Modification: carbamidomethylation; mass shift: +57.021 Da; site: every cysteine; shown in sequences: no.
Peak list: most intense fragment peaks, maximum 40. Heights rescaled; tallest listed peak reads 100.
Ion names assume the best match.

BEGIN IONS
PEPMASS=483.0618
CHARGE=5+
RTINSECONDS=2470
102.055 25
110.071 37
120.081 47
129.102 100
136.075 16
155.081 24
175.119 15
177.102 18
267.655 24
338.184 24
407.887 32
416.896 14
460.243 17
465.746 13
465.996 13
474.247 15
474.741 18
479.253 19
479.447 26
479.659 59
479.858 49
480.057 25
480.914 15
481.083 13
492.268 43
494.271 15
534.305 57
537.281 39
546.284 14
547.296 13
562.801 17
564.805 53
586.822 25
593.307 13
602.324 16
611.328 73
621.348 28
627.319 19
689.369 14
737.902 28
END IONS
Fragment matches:
ion	m/z
y1+ +R	175.12
y4+ +PYV	534.31
y4++	267.66
y8++	494.27
y9++ +H	562.80
y10++ +P	611.33
y10+++	407.89
y12++ +GV	689.37
y13++ +P	737.90
y13+++	492.27
b11++	546.28
y10-H2O++	602.32
b5-H2O+	547.30
b9-H2O++	460.24
b11-H2O++	537.28
a1+	102.06
p-NH3^5	479.66
GP internal	155.08
imm. H	110.07
imm. F	120.08
imm. Y	136.08
p-NH3^5 iso1	479.86
p-NH3^5 iso2	480.06
Assignment: EAVKHFGPAPGVPHSHTKPYVR - 0.90
Mass error: +2.8 ppm
Intensity explained: 62%
Bonds covered: 8 of 21
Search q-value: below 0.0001
Neutral mass: 2410.273 Da
Residues the ladder does not order: E1-A9, S15-K18, P19-V21

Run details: The sample: material: tempeh; extract: SDS lysate, S-Trap tryptic peptides. The digesting enzyme was trypsin. Setup: Orbitrap Exploris 480, HCD.